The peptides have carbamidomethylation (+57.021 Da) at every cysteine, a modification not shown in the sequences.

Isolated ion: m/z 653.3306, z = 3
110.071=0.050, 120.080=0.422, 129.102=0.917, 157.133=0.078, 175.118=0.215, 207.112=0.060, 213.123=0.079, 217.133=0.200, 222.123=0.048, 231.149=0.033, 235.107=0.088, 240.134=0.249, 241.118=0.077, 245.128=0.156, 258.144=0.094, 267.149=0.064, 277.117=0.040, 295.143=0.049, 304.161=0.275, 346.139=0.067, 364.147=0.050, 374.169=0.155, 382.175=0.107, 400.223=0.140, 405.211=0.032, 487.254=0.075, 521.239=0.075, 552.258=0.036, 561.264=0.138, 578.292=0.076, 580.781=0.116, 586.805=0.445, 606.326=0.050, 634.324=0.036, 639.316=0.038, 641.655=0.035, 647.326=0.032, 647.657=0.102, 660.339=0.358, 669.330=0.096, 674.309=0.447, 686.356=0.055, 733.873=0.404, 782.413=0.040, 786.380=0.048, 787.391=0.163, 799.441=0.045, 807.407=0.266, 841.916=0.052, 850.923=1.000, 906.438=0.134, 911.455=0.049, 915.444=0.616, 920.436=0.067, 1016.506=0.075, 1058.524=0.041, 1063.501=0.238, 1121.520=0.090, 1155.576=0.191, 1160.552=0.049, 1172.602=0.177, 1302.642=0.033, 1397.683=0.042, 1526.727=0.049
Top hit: KESFFFPFELPREER
Posterior probability: 0.99
Modifications: none
Share of listed intensity explained: 71%
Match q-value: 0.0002
Observed mass: 1956.970 Da
Peak assignments: [(175.118, "y1 +R"), (304.161, "y2 +E"), (686.356, "y5 +PRE"), (799.441, "y6 +L"), (400.223, "y6^2+"), (1172.602, "y9 +PFE"), (586.805, "y9^2+"), (660.339, "y10^2+ +F"), (733.873, "y11^2+ +F"), (807.407, "y12^2+ +F"), (850.923, "y13^2+ +S"), (915.444, "y14^2+ +E"), (258.144, "b2 +KE"), (639.316, "b5 +SFF"), (786.380, "b6 +F"), (669.330, "y5-NH3"), (782.413, "y6-NH3"), (911.455, "y7-NH3"), (1058.524, "y8-NH3"), (1155.576, "y9-NH3"), (578.292, "y9-NH3^2+"), (1302.642, "y10-NH3"), (841.916, "y13-H2O^2+"), (906.438, "y14-H2O^2+"), (240.134, "b2-H2O"), (241.118, "b2-NH3"), (647.326, "precursor-H2O^3+"), (647.657, "precursor-NH3^3+"), (207.112, "internal SF-CO"), (217.133, "internal FP-CO"), (235.107, "internal SF"), (245.128, "internal FP"), (267.149, "internal FF-CO"), (277.117, "internal FE"), (295.143, "internal FF"), (346.139, "internal ESF-H2O"), (364.147, "internal ESF"), (374.169, "internal PFE"), (382.175, "internal SFF"), (487.254, "internal PFEL"), (521.239, "internal FPFE"), (120.080, "imm(F)")]

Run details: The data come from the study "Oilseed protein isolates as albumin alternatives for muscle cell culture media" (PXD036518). Sample details: organism: Glycine max; material: soybean protein isolate; extract: alkaline extraction, acid precipitation, soluble at pH 7.2, ultrafiltration 3 kDa. The sample was digested using trypsin. The spectra come from Orbitrap Exploris 480, and fragmentation was by HCD.